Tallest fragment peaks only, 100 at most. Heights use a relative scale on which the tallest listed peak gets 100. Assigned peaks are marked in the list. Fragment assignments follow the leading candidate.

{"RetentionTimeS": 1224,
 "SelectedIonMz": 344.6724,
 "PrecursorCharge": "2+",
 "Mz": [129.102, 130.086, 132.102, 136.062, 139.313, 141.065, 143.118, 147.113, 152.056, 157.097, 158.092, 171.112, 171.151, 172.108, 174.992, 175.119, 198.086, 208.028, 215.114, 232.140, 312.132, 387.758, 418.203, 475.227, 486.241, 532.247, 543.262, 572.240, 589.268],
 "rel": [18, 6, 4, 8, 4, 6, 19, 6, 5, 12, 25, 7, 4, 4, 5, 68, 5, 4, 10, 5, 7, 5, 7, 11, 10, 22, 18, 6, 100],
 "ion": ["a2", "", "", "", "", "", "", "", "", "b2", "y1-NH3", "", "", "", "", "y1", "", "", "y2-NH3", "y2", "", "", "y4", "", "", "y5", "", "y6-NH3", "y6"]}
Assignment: VGNADGR
Probability: 98%
Other possibilities: -
Mods: none
Molecular formula: C26H45N11O11
Matched intensity: 67%
Backbone bonds with an ion: 5 of 6
Precursor neutral mass: 687.330 Da
Order taken from the database: A4-D5

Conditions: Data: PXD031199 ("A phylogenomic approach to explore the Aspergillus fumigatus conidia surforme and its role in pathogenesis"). Recorded for this sample: material: conidial surface peptides (trypsin shaving); medium: potato dextrose agar. Protease for the digest: trypsin. The mass spectrometer was Q Exactive HF.